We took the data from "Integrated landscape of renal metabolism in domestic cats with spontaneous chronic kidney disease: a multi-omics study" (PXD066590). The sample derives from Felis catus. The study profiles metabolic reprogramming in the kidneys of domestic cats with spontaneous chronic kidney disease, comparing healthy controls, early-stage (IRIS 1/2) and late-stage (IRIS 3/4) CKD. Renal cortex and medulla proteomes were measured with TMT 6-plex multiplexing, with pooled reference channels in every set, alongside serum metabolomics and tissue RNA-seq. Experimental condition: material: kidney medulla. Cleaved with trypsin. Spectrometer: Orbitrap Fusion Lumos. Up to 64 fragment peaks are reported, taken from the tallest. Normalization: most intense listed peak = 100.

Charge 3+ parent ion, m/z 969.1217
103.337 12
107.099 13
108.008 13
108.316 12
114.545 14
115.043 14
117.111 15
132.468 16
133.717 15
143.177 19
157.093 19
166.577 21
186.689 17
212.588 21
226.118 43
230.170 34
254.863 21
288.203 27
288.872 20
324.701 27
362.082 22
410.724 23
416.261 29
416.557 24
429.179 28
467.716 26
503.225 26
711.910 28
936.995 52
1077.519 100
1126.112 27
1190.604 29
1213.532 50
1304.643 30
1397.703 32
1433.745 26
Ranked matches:
* [TMT6plex]-WTC[Carbamidomethyl]TSSSSSPQYNIC[Carbamidomethyl]EQMIQIR (90%)
PTMs: a TMT 6/10/11-plex tag on the N-terminus, carbamidomethylation on C3 and carbamidomethylation on C15 | Formula: C119[13C]4H194N33[15N]O41S3 | Theoretical neutral mass: 2904.3407 Da | Precursor mass error: +0.9 ppm | Backbone bonds with an ion: 6 of 21 | Taxon: Felis catus | Precursor neutral mass: 2904.343 Da
Peak labels: 230.170 [intact tag], 288.203 [y2], 416.261 [y3], 503.225 [internal PQYN], 1077.519 [y8], 1190.604 [y9], 1213.532 [b9], 1304.643 [y10]